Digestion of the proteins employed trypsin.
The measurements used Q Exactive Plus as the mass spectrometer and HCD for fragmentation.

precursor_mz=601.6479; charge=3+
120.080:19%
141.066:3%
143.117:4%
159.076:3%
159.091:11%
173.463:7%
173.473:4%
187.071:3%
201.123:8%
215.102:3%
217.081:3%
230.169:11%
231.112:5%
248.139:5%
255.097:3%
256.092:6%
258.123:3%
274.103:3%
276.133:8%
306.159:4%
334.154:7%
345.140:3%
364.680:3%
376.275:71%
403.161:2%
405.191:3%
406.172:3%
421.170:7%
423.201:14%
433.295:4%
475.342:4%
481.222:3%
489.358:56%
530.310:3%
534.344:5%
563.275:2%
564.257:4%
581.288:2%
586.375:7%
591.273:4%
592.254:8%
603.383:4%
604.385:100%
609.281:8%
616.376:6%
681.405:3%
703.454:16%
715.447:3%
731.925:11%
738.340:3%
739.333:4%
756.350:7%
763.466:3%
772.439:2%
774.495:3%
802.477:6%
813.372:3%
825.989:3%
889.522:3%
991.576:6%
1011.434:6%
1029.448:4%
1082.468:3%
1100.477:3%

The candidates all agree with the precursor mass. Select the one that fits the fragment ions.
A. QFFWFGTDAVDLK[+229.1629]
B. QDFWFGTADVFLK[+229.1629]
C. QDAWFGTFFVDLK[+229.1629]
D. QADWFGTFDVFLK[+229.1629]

A fits best.

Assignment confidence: 99%
Peak labels: y1 (376.275), y2 (489.358), y3 (604.385), y4 (703.454), y5 (774.495), y6 (889.522), b2 (276.133), b3 (423.201), b4 (609.281), b5 (756.350), b6 (813.372), b8 (1029.448), b9 (1100.477), y3-H2O (586.375), b2-H2O (258.123), b3-H2O (405.191), b3-NH3 (406.172), b4-H2O (591.273), b4-NH3 (592.254), b5-H2O (738.340), b8-H2O (1011.434), b9-H2O (1082.468), a2 (248.139), a4 (581.288), int(GT-H2O) (141.066), int(GT) (159.076), int(DA) (187.071), int(VD) (215.102), int(TD) (217.081), int(GTD-H2O) (256.092), int(GTD) (274.103), int(FW-CO) (306.159), int(FW) (334.154), int(GTDA) (345.140), int(FGTD) (421.170), int(FFW) (481.222), Imm-F (120.080), Imm-W (159.091), cleaved tag (230.169)